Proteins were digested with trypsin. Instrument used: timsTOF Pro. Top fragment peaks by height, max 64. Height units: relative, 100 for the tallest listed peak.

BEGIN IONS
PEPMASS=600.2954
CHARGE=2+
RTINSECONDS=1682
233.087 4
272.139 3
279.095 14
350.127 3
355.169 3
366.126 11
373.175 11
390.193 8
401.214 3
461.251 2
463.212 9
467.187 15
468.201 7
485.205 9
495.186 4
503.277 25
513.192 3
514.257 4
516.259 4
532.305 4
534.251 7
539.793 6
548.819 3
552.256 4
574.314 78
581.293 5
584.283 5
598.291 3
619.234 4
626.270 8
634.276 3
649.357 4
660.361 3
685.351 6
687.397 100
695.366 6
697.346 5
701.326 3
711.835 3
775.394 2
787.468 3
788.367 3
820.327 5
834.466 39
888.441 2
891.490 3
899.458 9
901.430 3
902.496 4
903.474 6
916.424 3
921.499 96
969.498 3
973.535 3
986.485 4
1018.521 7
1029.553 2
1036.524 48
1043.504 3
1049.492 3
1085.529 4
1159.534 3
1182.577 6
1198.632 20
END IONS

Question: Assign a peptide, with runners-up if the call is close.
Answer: {"YDSFIALQDK": 0.99}

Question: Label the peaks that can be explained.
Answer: 279.10 = b2, 366.13 = b3, 390.19 = y3, 461.25 = y8^2, 463.21 = int DSFI, 495.19 = b4-H2O, 503.28 = y4, 513.19 = b4, 574.31 = y5, 626.27 = b5, 687.40 = y6, 834.47 = y7, 921.50 = y8, 1018.52 = y9-H2O, 1036.52 = y9